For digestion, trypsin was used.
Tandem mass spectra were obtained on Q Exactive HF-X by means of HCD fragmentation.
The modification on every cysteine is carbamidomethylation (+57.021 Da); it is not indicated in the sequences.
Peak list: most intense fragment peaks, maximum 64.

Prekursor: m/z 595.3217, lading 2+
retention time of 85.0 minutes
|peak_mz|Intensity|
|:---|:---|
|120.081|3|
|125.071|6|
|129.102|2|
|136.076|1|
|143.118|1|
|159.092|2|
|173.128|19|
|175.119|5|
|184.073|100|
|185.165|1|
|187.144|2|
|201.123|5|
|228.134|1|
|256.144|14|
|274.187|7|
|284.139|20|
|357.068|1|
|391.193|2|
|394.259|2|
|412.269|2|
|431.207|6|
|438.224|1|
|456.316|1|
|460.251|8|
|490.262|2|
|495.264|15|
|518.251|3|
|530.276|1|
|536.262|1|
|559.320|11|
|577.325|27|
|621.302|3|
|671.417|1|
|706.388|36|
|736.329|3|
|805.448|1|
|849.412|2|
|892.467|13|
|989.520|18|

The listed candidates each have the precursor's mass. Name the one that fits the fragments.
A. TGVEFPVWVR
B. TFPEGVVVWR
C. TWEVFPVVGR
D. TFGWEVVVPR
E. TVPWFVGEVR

TVPWFVGEVR, candidate E. Matched fragment ions of the b and y series: 2 for A, 1 for B, 1 for C, 1 for D and 9 for E.

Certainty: 0.99
Peaks accounted for: 120.081 [immonium F] | 159.092 [immonium W] | 173.128 [a2] | 175.119 [y1] | 201.123 [b2] | 256.144 [internal-PW-28] | 274.187 [y2] | 284.139 [internal-PW] | 431.207 [internal-PWF] | 438.224 [y7-17(2+)] | 460.251 [y4] | 495.264 [y8(2+)] | 530.276 [internal-VPWF] | 559.320 [y5] | 706.388 [y6] | 892.467 [y7] | 989.520 [y8]